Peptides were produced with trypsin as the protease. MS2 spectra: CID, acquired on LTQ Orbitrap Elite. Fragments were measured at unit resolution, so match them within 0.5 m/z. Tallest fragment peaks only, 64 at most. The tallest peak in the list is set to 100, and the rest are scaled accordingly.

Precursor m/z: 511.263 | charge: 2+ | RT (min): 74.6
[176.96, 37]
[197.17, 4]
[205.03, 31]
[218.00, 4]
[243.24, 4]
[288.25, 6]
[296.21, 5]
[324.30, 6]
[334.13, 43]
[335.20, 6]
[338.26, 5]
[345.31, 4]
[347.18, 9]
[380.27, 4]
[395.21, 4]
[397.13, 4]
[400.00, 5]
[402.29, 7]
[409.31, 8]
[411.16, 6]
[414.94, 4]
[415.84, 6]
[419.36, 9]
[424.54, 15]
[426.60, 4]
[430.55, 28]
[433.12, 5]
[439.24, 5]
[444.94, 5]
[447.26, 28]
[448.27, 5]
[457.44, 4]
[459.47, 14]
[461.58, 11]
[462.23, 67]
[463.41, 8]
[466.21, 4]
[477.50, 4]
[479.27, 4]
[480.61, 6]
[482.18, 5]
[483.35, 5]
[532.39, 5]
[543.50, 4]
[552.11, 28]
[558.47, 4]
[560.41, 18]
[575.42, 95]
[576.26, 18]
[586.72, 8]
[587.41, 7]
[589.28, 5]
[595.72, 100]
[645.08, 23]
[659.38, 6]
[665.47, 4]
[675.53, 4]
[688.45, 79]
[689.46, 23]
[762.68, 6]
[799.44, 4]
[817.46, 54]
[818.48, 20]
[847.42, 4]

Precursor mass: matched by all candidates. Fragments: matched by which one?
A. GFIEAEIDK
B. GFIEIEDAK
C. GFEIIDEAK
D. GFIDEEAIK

The peptide is GFEIIDEAK (C).

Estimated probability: 99%
Assigned peaks:
y5	575.42
y6	688.45
y4	462.23
y7	817.46
b3	334.13
b2	205.03
b4	447.26
y6 M+1	689.46
y7 M+1	818.48
y5 M+1	576.26
b5	560.41
y3	347.18
y4 M+1	463.41
b4 M+1	448.27
a8	847.42
y7-H2O	799.44